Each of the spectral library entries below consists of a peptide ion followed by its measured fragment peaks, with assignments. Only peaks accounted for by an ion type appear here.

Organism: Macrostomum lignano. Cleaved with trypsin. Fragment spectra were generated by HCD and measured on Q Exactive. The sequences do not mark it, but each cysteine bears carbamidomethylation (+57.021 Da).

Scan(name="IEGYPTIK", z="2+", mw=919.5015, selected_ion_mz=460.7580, ms2=[(102.055,122,"imm. E"),(129.103,977,"y(1)-H2O"),(130.086,269,"y(1)-NH3"),(136.076,1000,"imm. Y"),(147.113,340,"y(1)"),(215.140,782,"a(2)"),(242.186,133,"y(2)-H2O"),(243.134,205,"b(2)"),(260.197,228,"y(2)"),(294.181,241,"internal-PTI-H2O"),(300.155,133,"b(3)"),(312.191,89,"internal-PTI"),(361.243,78,"y(3)"),(440.287,107,"y(4)-H2O"),(458.298,400,"y(4)"),(678.381,258,"y(6)"),(807.425,176,"y(7)")])
Assignment confidence: 0.99